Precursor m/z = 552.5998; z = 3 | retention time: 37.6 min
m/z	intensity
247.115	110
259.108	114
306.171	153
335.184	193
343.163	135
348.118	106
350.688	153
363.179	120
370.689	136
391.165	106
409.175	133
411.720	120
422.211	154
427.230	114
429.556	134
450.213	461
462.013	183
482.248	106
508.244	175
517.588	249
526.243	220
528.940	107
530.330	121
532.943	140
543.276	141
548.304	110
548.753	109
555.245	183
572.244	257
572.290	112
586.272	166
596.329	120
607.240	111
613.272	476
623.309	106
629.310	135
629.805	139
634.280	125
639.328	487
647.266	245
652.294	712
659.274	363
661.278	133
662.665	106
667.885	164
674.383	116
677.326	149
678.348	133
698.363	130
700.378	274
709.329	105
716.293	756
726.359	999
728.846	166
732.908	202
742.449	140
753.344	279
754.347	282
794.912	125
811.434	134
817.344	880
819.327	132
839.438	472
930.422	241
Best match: SPGAHYLLTGSYDM(+15.99)K
Assignment confidence: confident, 99%
Modified residues: oxidation on M14
Formula: C73H110N18O24S
Explained intensity: 52%
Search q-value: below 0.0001
Source protein: WD repeat-containing protein 47 (WDR47, O94967)
Taxon: Homo sapiens
Specificity: one end was not made by the enzyme
Peak assignments: {"409.175": "y(3)", "572.244": "y(4)", "659.274": "y(5)", "716.293": "y(6)", "817.344": "y(7)", "930.422": "y(8)", "450.213": "b(5)", "613.272": "b(6)", "726.359": "b(7)", "839.438": "b(8)", "391.165": "y(3)-H2O", "508.244": "y(4)-CH4SO", "652.294": "y(6)-CH4SO", "753.344": "y(7)-CH4SO", "698.363": "a(7)", "363.179": "internal PGAH", "526.243": "internal PGAHY", "639.328": "internal PGAHYL"}

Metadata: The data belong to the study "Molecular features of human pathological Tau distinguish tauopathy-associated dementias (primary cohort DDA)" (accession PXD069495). The sample is from Homo sapiens. Sample details: material: cerebral cortex; clinical group: chronic traumatic encephalopathy; extract: sarkosyl-insoluble fraction. The proteins underwent trypsin digestion. Mass spectrometer used: timsTOF Pro.